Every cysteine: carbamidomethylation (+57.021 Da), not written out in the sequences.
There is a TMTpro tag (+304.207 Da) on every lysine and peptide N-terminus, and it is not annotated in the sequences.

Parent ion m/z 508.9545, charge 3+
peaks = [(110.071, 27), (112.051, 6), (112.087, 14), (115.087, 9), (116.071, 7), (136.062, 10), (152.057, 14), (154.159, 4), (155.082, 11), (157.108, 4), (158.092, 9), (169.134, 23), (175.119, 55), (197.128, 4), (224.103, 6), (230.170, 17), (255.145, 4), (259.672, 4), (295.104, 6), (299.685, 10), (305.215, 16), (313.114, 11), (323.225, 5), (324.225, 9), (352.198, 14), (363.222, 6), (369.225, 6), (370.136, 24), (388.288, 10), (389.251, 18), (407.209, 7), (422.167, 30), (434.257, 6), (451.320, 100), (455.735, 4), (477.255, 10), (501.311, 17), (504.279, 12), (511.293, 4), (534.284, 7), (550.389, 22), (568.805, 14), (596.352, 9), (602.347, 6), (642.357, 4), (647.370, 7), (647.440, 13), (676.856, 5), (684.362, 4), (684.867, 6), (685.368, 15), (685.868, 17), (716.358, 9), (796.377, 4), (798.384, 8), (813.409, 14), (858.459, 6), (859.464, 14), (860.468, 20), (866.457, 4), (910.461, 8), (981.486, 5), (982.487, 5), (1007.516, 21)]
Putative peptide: GRPPPPDDTLR (prob. 0.99)
PTMs: only the fixed ones
Formula: C60[13C]7H110N18[15N]2O20
Monoisotopic mass: 1523.8381 Da
Taxon: Homo sapiens
Stretches of unproven order: G1-R2, P6-D7, T9-L10
Matched peaks: {"175.119": "y1", "1007.516": "y9", "389.251": "y3", "501.311": "b2-NH3", "305.215": "tag ion", "568.805": "b8++", "813.409": "y7", "112.087": "R-NH3 immonium", "504.279": "y4", "299.685": "b3-NH3++", "158.092": "y1-NH3", "716.358": "y6", "910.461": "y8", "407.209": "y7++", "455.735": "y8++", "511.293": "b7++", "796.377": "y7-NH3", "157.108": "y1-H2O", "259.672": "b2++"}

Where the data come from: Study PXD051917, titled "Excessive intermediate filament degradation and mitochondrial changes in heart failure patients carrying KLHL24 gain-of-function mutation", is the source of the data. The sample material stems from Homo sapiens. Proteins were subjected to digestion with trypsin. The instrument was Orbitrap Exploris 480, and the fragmentation method was HCD.